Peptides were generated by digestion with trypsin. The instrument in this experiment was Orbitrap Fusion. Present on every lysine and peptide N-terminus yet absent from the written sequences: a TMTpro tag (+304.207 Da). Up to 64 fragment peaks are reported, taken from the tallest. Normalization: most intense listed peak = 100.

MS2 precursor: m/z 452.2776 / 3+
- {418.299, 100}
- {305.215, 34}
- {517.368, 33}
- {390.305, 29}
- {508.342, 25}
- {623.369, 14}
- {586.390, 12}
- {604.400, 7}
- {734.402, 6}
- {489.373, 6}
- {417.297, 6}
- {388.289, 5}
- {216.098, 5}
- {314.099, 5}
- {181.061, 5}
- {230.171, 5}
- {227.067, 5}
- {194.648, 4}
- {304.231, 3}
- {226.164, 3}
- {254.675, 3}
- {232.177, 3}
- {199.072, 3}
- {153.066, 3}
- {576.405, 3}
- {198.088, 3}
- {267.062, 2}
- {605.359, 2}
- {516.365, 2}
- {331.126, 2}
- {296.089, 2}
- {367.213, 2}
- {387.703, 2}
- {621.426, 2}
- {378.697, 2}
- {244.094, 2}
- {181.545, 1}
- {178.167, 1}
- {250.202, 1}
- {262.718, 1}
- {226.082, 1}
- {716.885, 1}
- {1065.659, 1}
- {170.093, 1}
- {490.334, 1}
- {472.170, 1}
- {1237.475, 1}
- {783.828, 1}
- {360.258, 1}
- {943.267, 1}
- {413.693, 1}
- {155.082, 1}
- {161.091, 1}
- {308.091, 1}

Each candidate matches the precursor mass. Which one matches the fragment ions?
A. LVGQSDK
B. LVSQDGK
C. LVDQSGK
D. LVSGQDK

Answer: B, LVSQDGK.

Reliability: highly likely
What each peak is: {"198.088": "int. SQ-H2O", "216.098": "int. SQ", "226.164": "y1^2+", "244.094": "int. QD", "254.675": "y2^2+", "305.215": "intact tag", "331.126": "int. SQD", "367.213": "y4-H2O^2+", "390.305": "a1", "418.299": "b1", "489.373": "a2", "490.334": "y2-H2O", "508.342": "y2", "517.368": "b2", "576.405": "a3", "586.390": "b3-H2O", "604.400": "b3", "605.359": "y3-H2O", "623.369": "y3", "734.402": "y4-NH3"}